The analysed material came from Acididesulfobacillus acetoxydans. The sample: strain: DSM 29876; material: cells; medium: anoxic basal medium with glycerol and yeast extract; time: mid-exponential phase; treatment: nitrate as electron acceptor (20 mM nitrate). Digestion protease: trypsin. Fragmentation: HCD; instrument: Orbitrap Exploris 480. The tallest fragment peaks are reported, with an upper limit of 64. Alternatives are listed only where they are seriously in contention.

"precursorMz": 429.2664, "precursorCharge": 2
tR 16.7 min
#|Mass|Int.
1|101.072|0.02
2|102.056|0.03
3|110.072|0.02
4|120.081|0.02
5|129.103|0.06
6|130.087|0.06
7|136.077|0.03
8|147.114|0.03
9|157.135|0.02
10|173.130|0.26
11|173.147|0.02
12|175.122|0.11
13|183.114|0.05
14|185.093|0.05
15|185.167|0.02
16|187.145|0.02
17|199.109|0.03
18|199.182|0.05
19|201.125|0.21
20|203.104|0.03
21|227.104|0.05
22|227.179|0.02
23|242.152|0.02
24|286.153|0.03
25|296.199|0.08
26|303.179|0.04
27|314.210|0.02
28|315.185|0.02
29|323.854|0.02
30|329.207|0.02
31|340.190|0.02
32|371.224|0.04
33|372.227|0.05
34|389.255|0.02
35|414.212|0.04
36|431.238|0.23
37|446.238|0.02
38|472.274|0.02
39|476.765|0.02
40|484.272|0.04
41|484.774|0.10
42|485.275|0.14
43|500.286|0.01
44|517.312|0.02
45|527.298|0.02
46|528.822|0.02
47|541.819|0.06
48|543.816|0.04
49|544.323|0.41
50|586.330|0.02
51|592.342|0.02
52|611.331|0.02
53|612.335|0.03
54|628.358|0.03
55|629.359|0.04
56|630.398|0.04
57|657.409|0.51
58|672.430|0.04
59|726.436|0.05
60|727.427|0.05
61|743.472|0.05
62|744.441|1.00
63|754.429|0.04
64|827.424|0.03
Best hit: ISLLQQR
Estimated probability: 99%
Modifications: none
Molecular formula: C37H68N12O11
Calculated monoisotopic mass: 856.5131 Da
Precursor error: +6.1 ppm
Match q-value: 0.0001
Taxon: Acididesulfobacillus acetoxydans
Observed mass: 856.518 Da
Order taken from the database: none
Interpreted peaks:
101.072 → imm(Q)
173.130 → a(2)
175.122 → y(1)
183.114 → b(2)-H2O
199.182 → internal LL-CO
201.125 → b(2)
227.179 → internal LL
242.152 → internal LQ
286.153 → y(2)-NH3
296.199 → b(3)-H2O
303.179 → y(2)
314.210 → b(3)
329.207 → y(5) 2+
414.212 → y(3)-NH3
431.238 → y(3)
527.298 → y(4)-NH3
544.323 → y(4)
657.409 → y(5)
726.436 → y(6)-H2O
744.441 → y(6)